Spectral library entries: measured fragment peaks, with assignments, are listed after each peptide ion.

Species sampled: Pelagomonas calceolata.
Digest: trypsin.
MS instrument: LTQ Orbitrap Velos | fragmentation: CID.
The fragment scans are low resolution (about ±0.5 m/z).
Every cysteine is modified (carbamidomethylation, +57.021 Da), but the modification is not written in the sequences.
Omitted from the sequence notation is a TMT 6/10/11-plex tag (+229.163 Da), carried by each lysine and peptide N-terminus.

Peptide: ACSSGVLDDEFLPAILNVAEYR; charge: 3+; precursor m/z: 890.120
```text
#1 338.11 | 12 "y2"
#2 360.20 | 5
#3 453.06 | 5
#4 467.17 | 27 "y3"
#5 473.06 | 7
#6 501.54 | 4
#7 526.27 | 4
#8 538.25 | 11 "y4"
#9 545.29 | 6
#10 568.00 | 4
#11 573.49 | 53 "y10²⁺"
#12 623.27 | 8
#13 629.84 | 10 "y11²⁺"
#14 630.44 | 4
#15 632.42 | 48 "b10²⁺"
#16 660.37 | 11
#17 661.33 | 4
#18 691.81 | 5
#19 697.05 | 8 "b11-H2O²⁺"
#20 705.97 | 55 "b11²⁺"
#21 717.00 | 4
#22 751.40 | 33 "y6"
#23 752.38 | 10 "y6 iso1"
#24 753.41 | 8
#25 754.41 | 6
#26 762.58 | 45 "b12²⁺"
#27 765.94 | 4
#28 773.53 | 8
#29 790.18 | 5
#30 791.39 | 22 "b6"
#31 792.41 | 7 "b6 iso1"
#32 801.99 | 4 "b13-H2O²⁺"
#33 808.56 | 5
#34 811.24 | 5
#35 832.15 | 9
#36 846.76 | 13 "b14²⁺"
#37 864.46 | 29 "y7"
#38 865.61 | 9 "y7 iso1"
#39 903.21 | 22 "b15²⁺"
#40 904.55 | 12 "b7"
#41 957.57 | 5
#42 958.64 | 4
#43 959.68 | 18 "b16²⁺"
#44 977.60 | 11 "y8"
#45 978.69 | 4 "y8 iso1"
#46 1019.54 | 9 "b8"
#47 1025.59 | 10
#48 1066.36 | 51 "b18²⁺"
#49 1101.35 | 15
#50 1102.01 | 38 "b19²⁺"
#51 1117.75 | 8
#52 1118.81 | 4
#53 1145.71 | 100 "y10"
#54 1146.69 | 41 "y10 iso1"
#55 1166.48 | 8 "b20²⁺"
#56 1233.32 | 5
#57 1248.21 | 9
#58 1258.80 | 5 "y11"
#59 1263.65 | 16 "b10"
#60 1264.64 | 6 "b10 iso1"
#61 1410.69 | 10 "b11"
#62 1411.89 | 5
#63 1523.78 | 44 "b12"
#64 1524.76 | 19 "b12 iso1"
```
Probability correct: 0.99

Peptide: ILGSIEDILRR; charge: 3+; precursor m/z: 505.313
```text
#1 158.22 | 9
#2 175.01 | 32 "y1"
#3 230.12 | 27
#4 279.27 | 100 "y4²⁺"
#5 281.00 | 9
#6 283.03 | 11
#7 314.14 | 11
#8 315.27 | 9
#9 336.67 | 42 "y5²⁺"
#10 343.12 | 15 "b1"
#11 376.19 | 9
#12 386.39 | 9
#13 401.18 | 29 "y6²⁺"
#14 415.11 | 8
#15 417.01 | 11
#16 427.26 | 32 "y3-NH3"
#17 428.26 | 18
#18 440.87 | 7
#19 441.89 | 8
#20 442.96 | 15
#21 444.25 | 15 "y3"
#22 445.96 | 11
#23 456.46 | 16 "b2"
#24 459.03 | 10
#25 460.02 | 9
#26 462.19 | 8
#27 464.83 | 9
#28 469.03 | 14
#29 470.14 | 16
#30 473.11 | 8
#31 475.78 | 11
#32 476.52 | 8
#33 477.32 | 11
#34 478.22 | 13
#35 480.13 | 13
#36 513.45 | 14 "b3"
#37 529.92 | 10 "y9²⁺"
#38 540.43 | 9
#39 541.60 | 7
#40 557.37 | 11 "y4"
#41 578.09 | 9
#42 582.37 | 14 "b4-H2O"
#43 587.16 | 20
#44 600.41 | 43 "b4"
#45 601.42 | 13 "b4 iso1"
#46 620.05 | 8
#47 633.95 | 9
#48 643.05 | 9
#49 643.79 | 8
#50 655.47 | 23
#51 656.62 | 11
#52 670.43 | 54 "b10²⁺"
#53 671.24 | 26
#54 672.44 | 8
#55 678.37 | 14
#56 679.26 | 80
#57 680.17 | 75
#58 681.38 | 9
#59 713.56 | 21 "b5"
#60 714.47 | 8 "b5 iso1"
#61 784.53 | 10
#62 842.45 | 10 "b6"
#63 957.54 | 24 "b7"
#64 958.58 | 17 "b7 iso1"
```
Probability correct: 0.99

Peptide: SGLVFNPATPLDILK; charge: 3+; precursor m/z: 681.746
```text
#1 270.15 | 7
#2 326.19 | 21
#3 327.33 | 3
#4 376.28 | 61 "y1"
#5 377.25 | 8 "y1 iso1"
#6 411.22 | 5
#7 424.61 | 4
#8 439.28 | 12
#9 455.50 | 6
#10 464.48 | 56
#11 472.92 | 20 "b7²⁺"
#12 487.41 | 4 "b3"
#13 488.38 | 4
#14 489.40 | 79 "y2"
#15 490.39 | 15 "y2 iso1"
#16 499.74 | 5
#17 506.15 | 9
#18 508.46 | 31 "b8²⁺"
#19 514.93 | 15 "y7²⁺"
#20 536.39 | 6
#21 537.01 | 4
#22 550.20 | 15
#23 552.42 | 6
#24 559.02 | 75 "b9²⁺"
#25 581.31 | 5
#26 586.43 | 14 "b4"
#27 587.52 | 4 "b4 iso1"
#28 589.99 | 25 "y9-H2O²⁺"
#29 590.67 | 8
#30 595.37 | 4
#31 598.76 | 41 "y9²⁺ or b10-H2O²⁺"
#32 599.64 | 4
#33 602.52 | 18 "y3"
#34 603.44 | 7 "y3 iso1"
#35 647.35 | 3
#36 655.14 | 10 "b11-H2O²⁺"
#37 708.52 | 6
#38 712.65 | 23 "b12-H2O²⁺"
#39 717.55 | 22 "y4"
#40 718.51 | 6 "y4 iso1"
#41 721.75 | 20 "b12²⁺"
#42 733.52 | 13 "b5"
#43 734.53 | 5 "b5 iso1"
#44 764.33 | 3
#45 769.32 | 18
#46 777.42 | 3
#47 778.33 | 100 "b13²⁺"
#48 826.18 | 7
#49 830.64 | 12 "y5"
#50 831.64 | 3 "y5 iso1"
#51 834.57 | 43 "b14²⁺"
#52 835.23 | 42
#53 847.55 | 63 "b6"
#54 848.54 | 24 "b6 iso1"
#55 849.57 | 4
#56 927.68 | 50 "y6"
#57 928.67 | 23 "y6 iso1"
#58 1015.67 | 12 "b8"
#59 1016.71 | 6 "b8 iso1"
#60 1028.73 | 8 "y7"
#61 1029.74 | 3 "y7 iso1"
#62 1116.68 | 53 "b9"
#63 1117.66 | 28 "b9 iso1"
#64 1118.67 | 6
```
Probability correct: 0.99

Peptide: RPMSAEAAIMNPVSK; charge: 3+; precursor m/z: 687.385
```text
#1 230.34 | 2
#2 330.26 | 12 "y4²⁺"
#3 370.00 | 4
#4 376.29 | 8 "y1"
#5 387.21 | 3
#6 451.32 | 9 "b6²⁺"
#7 451.93 | 3
#8 463.35 | 31 "y2"
#9 464.39 | 5 "y2 iso1"
#10 487.03 | 12 "b7²⁺"
#11 508.94 | 3
#12 522.58 | 66 "b8²⁺"
#13 523.68 | 5
#14 562.44 | 14 "y3"
#15 563.57 | 4 "y3 iso1"
#16 564.99 | 6
#17 570.06 | 3
#18 579.11 | 87 "b9²⁺"
#19 580.10 | 7
#20 620.49 | 3
#21 623.28 | 3
#22 630.39 | 3
#23 631.56 | 3
#24 641.67 | 3
#25 643.56 | 3
#26 644.30 | 18
#27 644.94 | 60
#28 646.12 | 3
#29 658.41 | 6
#30 659.57 | 75 "y4"
#31 660.53 | 25 "y4 iso1"
#32 661.48 | 4
#33 692.97 | 4
#34 701.80 | 100 "b11²⁺"
#35 703.06 | 3
#36 728.56 | 3
#37 750.13 | 10 "b12²⁺"
#38 751.03 | 4
#39 756.66 | 6 "y5-NH3"
#40 773.64 | 28 "y5"
#41 774.60 | 10 "y5 iso1"
#42 784.58 | 3
#43 785.78 | 4
#44 791.27 | 3
#45 799.48 | 8 "b13²⁺"
#46 800.40 | 7
#47 843.95 | 9
#48 887.58 | 5 "y6-NH3"
#49 904.62 | 12 "y6"
#50 905.73 | 6 "y6 iso1"
#51 916.04 | 5
#52 943.60 | 3
#53 951.74 | 4
#54 952.85 | 3
#55 972.56 | 3 "b7"
#56 1043.70 | 9 "b8"
#57 1044.70 | 6 "b8 iso1"
#58 1045.59 | 5
#59 1156.78 | 9 "b9"
#60 1157.77 | 5 "b9 iso1"
#61 1287.83 | 5 "b10"
#62 1288.81 | 3
#63 1401.89 | 5 "b11"
#64 1403.03 | 3 "b11 iso1"
```
Probability correct: 0.99

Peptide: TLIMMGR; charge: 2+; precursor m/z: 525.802
```text
#1 158.00 | 13
#2 172.08 | 5
#3 175.08 | 19 "y1"
#4 176.27 | 6
#5 188.19 | 6
#6 198.00 | 5
#7 215.21 | 15 "y2-NH3"
#8 230.11 | 36
#9 232.08 | 6 "y2"
#10 287.27 | 10
#11 303.21 | 12 "a1"
#12 313.28 | 5
#13 331.25 | 31 "b1"
#14 346.20 | 19 "y3-NH3"
#15 363.20 | 6 "y3"
#16 377.36 | 5
#17 400.40 | 5
#18 416.31 | 10 "a2"
#19 426.21 | 11
#20 443.29 | 6
#21 444.28 | 44 "b2"
#22 445.23 | 15 "b2 iso1"
#23 473.33 | 8
#24 477.18 | 10 "y4-NH3"
#25 494.17 | 42 "y4"
#26 495.29 | 11 "y4 iso1"
#27 496.30 | 8
#28 530.43 | 5
#29 552.78 | 7
#30 556.20 | 10
#31 557.42 | 84 "b3"
#32 558.41 | 24 "b3 iso1"
#33 575.43 | 7
#34 582.33 | 5
#35 607.30 | 36 "y5"
#36 608.48 | 10 "y5 iso1"
#37 644.42 | 7
#38 687.51 | 5
#39 688.45 | 100 "b4"
#40 689.44 | 33 "b4 iso1"
#41 690.69 | 9
#42 710.77 | 5
#43 720.47 | 37 "y6"
#44 721.41 | 14 "y6 iso1"
#45 722.34 | 6
#46 819.50 | 35 "b5"
#47 820.47 | 10 "b5 iso1"
#48 821.49 | 34
#49 822.45 | 13
#50 823.50 | 5
#51 857.52 | 9
#52 858.43 | 5
#53 860.38 | 4
#54 875.53 | 9
#55 876.53 | 33 "b6"
#56 877.51 | 13 "b6 iso1"
#57 878.51 | 7
#58 892.56 | 43
#59 893.54 | 89
#60 894.53 | 68
#61 895.52 | 55
#62 896.57 | 41
#63 897.62 | 13
#64 898.75 | 7
```
Probability correct: 0.99